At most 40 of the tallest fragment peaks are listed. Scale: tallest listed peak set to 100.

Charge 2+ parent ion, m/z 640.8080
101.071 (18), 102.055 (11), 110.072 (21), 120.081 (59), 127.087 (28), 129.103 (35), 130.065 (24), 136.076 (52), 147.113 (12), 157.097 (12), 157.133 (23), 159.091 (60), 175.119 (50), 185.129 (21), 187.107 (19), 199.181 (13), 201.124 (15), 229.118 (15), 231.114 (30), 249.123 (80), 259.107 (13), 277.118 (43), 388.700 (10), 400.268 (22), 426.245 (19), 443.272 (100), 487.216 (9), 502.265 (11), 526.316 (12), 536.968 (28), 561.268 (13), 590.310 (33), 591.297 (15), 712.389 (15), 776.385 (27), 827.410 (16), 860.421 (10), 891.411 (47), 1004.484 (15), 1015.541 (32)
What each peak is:
443.272: y3
249.123: a2
159.091: imm(W)
120.081: imm(F)
175.119: y1
891.411: y6
277.118: b2
590.310: y4
776.385: y5
426.245: y3-17
827.410: y6-64
229.118: internal-LD
201.124: internal-LD-28
712.389: y5-64
1004.484: y7
259.107: b2-18
102.055: a1
388.700: y5(2+)
487.216: b4-18
Best candidate: EFLDWM(+15.99)PK(+43.01)R [0.90]
Molecular formula: C58H85N15O16S
Theoretical neutral mass: 1279.6019 Da
Error: -0.4 ppm
Matched intensity: 59%
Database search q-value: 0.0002
Protein's organism: Pseudomonas aeruginosa
Precursor neutral mass: 1279.601 Da

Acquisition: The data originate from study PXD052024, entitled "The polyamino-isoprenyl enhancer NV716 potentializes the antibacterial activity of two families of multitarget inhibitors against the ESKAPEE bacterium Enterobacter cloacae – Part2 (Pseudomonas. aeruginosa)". Organism: Pseudomonas aeruginosa BWHPSA046. Recorded for this sample: strain: PAO1; material: total cell lysate; extract: streptavidin enrichment of desthiobiotin-clicked proteins. Protein cleavage by trypsin. Instrument | Q Exactive Plus. These are deconvoluted peaks, so an ion of higher charge, the precursor included, can appear at its 1+ m/z.